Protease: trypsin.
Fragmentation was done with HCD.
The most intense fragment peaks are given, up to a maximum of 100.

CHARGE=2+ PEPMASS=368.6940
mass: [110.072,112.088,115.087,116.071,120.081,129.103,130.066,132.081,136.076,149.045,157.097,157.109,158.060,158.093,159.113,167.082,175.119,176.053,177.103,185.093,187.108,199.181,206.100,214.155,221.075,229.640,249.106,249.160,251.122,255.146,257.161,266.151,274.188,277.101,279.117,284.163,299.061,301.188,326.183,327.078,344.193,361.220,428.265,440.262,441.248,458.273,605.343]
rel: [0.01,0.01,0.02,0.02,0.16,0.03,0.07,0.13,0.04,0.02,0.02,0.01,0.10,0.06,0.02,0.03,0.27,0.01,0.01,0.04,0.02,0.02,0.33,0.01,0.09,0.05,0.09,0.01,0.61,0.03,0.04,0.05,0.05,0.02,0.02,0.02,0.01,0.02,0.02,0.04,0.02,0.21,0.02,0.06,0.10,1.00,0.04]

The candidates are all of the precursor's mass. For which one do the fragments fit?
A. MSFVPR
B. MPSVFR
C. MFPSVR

Choice C, MFPSVR. Ion matches (b and y): 2 for A, 2 for B and 7 for C.

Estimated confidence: 0.99
Interpreted peaks: y4 (458.27) | a2 (251.12) | y1 (175.12) | y3 (361.22) | immonium F (120.08) | y4-NH3 (441.25) | y1-NH3 (158.09) | y4-H2O (440.26) | y2 (274.19) | internal PSV-H2O (266.15) | y4(2+) (229.64) | internal PS (185.09) | y5 (605.34) | y2-NH3 (257.16) | internal PS-H2O (167.08) | internal SV-CO (159.11) | internal SV (187.11) | internal PS-CO (157.10) | b2 (279.12) | y3-NH3 (344.19) | internal PSV (284.16) | immonium R-NH3 (112.09) | y1-H2O (157.11)